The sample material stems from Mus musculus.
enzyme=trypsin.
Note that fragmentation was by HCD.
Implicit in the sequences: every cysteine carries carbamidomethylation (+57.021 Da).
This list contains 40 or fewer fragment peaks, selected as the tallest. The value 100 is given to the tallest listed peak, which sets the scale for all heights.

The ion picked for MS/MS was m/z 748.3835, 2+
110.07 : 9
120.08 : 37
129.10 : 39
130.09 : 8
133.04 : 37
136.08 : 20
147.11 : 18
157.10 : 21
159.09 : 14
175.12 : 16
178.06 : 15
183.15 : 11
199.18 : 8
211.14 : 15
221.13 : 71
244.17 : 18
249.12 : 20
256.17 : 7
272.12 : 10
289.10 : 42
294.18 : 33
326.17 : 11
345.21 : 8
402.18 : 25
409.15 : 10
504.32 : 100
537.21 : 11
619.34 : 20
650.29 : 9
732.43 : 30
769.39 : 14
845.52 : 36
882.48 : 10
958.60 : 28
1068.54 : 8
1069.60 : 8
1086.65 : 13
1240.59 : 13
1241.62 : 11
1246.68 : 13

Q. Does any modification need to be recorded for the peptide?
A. Modifications to report: none.

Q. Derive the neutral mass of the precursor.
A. Neutral mass = 2 × (m/z − 1.00728) = 1494.752 Da.

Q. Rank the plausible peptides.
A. GVVGDWINYFTPK (prob. 0.99)

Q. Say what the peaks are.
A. 120.08 immonium F, 129.10 a2, 130.09 y1-17, 136.08 immonium Y, 147.11 y1, 157.10 b2, 159.09 immonium W, 244.17 y2, 256.17 b3, 272.12 int VGD, 345.21 y3, 769.39 y6, 882.48 y7, 1068.54 y8, 1240.59 y10
Probably co-isolated: TFCQLILDPIFK (2+, m/z 747.90): 249.12 b2, 294.18 y2, 409.15 b3, 504.32 y4, 537.21 b4, 619.34 y5, 732.43 y6, 845.52 y7, 958.60 y8, 1086.65 y9, 1246.68 y10